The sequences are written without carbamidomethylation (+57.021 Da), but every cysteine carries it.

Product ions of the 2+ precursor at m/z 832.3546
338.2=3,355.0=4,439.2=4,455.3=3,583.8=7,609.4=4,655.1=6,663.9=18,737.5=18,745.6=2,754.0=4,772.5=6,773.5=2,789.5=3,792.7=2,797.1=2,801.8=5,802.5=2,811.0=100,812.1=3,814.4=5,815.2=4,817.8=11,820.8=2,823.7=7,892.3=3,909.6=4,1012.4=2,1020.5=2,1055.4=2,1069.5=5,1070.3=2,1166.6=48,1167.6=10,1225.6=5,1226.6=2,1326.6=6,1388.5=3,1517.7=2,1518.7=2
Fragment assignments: 1166.6 y(9), 737.5 y(11)^2+, 663.9 y(10)^2+, 1167.6 y(9) isotope, 583.8 y(9)^2+, 1326.6 y(10), 772.5 y(6), 1069.5 y(8), 1225.6 b(9), 439.2 y(3), 609.4 y(5), 909.6 y(7), 338.2 b(2), 892.3 b(6), 455.3 y(7)^2+, 1388.5 b(10), 1517.7 b(11), 1055.4 b(7), 1070.3 y(8) isotope, 1226.6 b(9) isotope, 773.5 y(6) isotope, 1518.7 b(11) isotope
Interpretation: (carb)-FFCPCHYGLYEK [85%]; or another sequence or form [15%]
Theoretical neutral mass: 1662.6959 Da
Error: -0.8 ppm
Cleavages seen: 10 of 11
Protein: Menaquinol:cytochrome c reductase iron-sulfur subunit (qcrA, P46911)
Species: Bacillus subtilis
Precursor neutral mass: 1662.695 Da
Order not fixed by the main ion series: G8-L9

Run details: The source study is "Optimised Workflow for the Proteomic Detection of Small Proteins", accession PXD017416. The sample was taken from Bacillus subtilis subsp. subtilis str. 168. Experimental condition: strain: 168 trp+; material: cells; extract: Lys-C digest; method: LTQ Orbitrap Elite, CID. Fragmentation was carried out by CID. Expect fragment mass errors of up to 0.5 m/z.